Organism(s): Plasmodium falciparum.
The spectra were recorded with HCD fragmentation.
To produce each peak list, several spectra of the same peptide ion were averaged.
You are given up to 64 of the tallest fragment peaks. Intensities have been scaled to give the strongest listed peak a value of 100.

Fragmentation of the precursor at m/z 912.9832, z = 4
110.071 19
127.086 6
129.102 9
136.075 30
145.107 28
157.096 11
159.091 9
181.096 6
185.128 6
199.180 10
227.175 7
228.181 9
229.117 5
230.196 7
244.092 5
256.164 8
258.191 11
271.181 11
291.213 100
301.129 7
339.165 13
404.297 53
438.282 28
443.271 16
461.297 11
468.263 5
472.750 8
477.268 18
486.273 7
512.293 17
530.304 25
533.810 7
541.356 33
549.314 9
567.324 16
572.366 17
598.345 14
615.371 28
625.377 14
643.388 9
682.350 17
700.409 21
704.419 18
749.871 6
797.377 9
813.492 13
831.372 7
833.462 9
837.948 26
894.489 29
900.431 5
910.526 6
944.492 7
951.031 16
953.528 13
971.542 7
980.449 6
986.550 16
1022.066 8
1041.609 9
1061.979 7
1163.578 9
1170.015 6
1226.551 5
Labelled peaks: y1 +K[+144.1021] 291.213, y2 +I 404.297, y3 +H 541.356, y3^2 271.181, y4 +Y 704.419, y5 +E 833.462, y8 +SDQ 1163.578, b1 +[+144.1021]-L 258.191, b3 +AN 443.271, b4 +S 530.304, b5 +I 643.388, b6 +G 700.409, b7 +L 813.492, b9 +ID 1041.609, b15^2 837.948, b16^2 +I 894.489, b17^2 +I 951.031, b18^2 +A 986.550, b19^2 +A 1022.066, y6-NH3 944.492, y6-NH3^2 472.750, b4-H2O 512.293, b5-H2O 625.377, a1 230.196, internal IA 185.128, internal LI-CO 199.180, internal LI 227.175, internal ID 229.117, internal DQ 244.092, internal IAA 256.164, internal YH 301.129, H immonium 110.071, Y immonium 136.075, whole tag 145.107
Sequence: [+144.1021]-LANSIGLIDAGYRGEIIAALDNTSDQEYHIK[+144.1021] (99%)
Bonds covered: 18 of 30; Order taken from the database: A2-N3, I8-D9, A10-E15, L20-T23, S24-Q26